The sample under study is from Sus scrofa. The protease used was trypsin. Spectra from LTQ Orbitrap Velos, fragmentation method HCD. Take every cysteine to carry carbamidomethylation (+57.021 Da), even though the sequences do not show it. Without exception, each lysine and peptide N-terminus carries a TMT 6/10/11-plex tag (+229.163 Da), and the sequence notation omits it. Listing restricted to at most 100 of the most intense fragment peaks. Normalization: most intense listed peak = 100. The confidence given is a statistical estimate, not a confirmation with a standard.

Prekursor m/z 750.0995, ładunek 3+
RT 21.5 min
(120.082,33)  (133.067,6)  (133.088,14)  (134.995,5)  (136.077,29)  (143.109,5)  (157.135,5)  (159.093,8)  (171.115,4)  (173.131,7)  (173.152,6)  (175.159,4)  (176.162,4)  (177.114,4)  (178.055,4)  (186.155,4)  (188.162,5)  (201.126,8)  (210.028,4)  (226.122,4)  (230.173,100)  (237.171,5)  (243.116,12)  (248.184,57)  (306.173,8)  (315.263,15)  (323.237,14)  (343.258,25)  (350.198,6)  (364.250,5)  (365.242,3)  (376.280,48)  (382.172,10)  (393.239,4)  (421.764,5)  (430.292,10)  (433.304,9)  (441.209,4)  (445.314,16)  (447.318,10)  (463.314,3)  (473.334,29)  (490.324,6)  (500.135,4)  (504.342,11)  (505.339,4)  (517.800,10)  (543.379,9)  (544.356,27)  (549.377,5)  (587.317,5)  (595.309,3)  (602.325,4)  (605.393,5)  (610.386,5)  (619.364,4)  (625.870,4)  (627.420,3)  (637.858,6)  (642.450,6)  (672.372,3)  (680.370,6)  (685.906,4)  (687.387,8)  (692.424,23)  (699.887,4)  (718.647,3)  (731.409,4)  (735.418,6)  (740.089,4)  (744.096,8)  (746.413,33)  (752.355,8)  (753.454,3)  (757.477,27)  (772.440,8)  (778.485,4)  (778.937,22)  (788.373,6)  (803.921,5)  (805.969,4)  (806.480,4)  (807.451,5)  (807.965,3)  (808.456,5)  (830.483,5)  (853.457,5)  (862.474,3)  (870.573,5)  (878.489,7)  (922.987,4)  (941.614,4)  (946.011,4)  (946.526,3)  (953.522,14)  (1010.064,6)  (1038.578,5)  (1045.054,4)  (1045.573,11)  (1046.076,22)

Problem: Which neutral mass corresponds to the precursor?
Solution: 2247.277 Da, i.e. (m/z − 1.00728) × 3.

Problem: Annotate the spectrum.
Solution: tag ion at 230.173, a1 at 315.263, b1 at 343.258, y1 at 376.280, b2 at 430.292, y2 at 447.318, y3 at 504.342, y8(2+) at 517.800, b3 at 543.379, y4 at 605.393, b4 at 642.450, b11(2+) at 685.906, y5 at 692.424, precursor-H2O(3+) at 744.096, y13(2+) at 746.413, b5 at 757.477, b13(2+) at 778.937, y14(2+) at 803.921, y6 at 807.451, y15(2+) at 853.457, y7 at 878.489, y17(2+) at 953.522

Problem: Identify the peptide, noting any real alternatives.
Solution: ISLVDLAGSERADSTGAK (prob. 99%)

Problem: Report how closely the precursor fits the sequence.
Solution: Using the theoretical m/z of 750.0898, one obtains an error of +12.9 ppm.